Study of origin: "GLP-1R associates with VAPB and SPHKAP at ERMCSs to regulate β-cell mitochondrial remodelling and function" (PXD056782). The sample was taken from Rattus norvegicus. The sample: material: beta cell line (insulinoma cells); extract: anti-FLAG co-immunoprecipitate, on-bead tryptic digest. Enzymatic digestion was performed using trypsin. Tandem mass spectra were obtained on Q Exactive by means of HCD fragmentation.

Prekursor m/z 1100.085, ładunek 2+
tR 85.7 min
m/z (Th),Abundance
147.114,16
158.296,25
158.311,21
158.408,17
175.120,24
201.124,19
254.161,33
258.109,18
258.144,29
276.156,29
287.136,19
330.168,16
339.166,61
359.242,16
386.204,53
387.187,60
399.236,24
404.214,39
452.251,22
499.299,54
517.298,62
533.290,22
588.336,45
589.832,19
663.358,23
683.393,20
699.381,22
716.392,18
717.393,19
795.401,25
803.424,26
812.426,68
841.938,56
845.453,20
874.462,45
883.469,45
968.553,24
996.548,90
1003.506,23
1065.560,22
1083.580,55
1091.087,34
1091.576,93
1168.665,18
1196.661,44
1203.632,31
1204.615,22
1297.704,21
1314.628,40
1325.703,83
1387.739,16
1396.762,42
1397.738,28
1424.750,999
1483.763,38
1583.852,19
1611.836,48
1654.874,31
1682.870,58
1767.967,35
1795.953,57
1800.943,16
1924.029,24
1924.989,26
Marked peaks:
| m/z | ion |
|---|---|
| 147.11 | y1 |
| 201.12 | internal LS |
| 258.11 | internal QE |
| 258.14 | y2-H2O |
| 276.16 | y2 |
| 287.14 | internal ASQ |
| 330.17 | internal SLE |
| 386.20 | y3-H2O |
| 387.19 | y3-NH3 |
| 399.24 | b3 |
| 404.21 | y3 |
| 517.30 | y4 |
| 533.29 | b10-H2O^2 |
| 588.34 | y5 |
| 589.83 | b11-H2O^2 |
| 663.36 | b12^2 |
| 683.39 | b6 |
| 716.39 | y6 |
| 795.40 | b7-NH3 |
| 803.42 | y7 |
| 812.43 | b7 |
| 841.94 | b16^2 |
| 874.46 | y8 |
| 883.47 | b8 |
| 968.55 | a9 |
| 996.55 | b9 |
| 1003.51 | y9 |
| 1065.56 | b10-H2O |
| 1083.58 | b10 |
| 1091.09 | precursor-H2O^2 |
| 1091.58 | precursor-NH3^2 |
| 1168.67 | a11 |
| 1196.66 | b11 |
| 1203.63 | y11 |
| 1297.70 | a12 |
| 1325.70 | b12 |
| 1387.74 | y13 |
| 1396.76 | b13 |
| 1483.76 | b14 |
| 1611.84 | b15 |
| 1654.87 | a16 |
| 1682.87 | b16 |
| 1767.97 | a17 |
| 1795.95 | b17 |
| 1800.94 | y17 |
| 1924.03 | b18 |
Suggested sequence: RLEGQVEALSLEASQALQEK
Confidence in the match: 99%
Alternative assignments: n/a
PTMs: none; Formula: C93H159N27O34; Theoretical neutral mass: 2198.1543 Da; Explained intensity: 54%; Backbone bonds with an ion: 15 of 19; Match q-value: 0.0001; Protein match: Golgin A3 (Golga3, D3ZLD5); Residues: 412-431; Taxon: Rattus norvegicus; Stretches of unproven order: R1-E3, G4-V6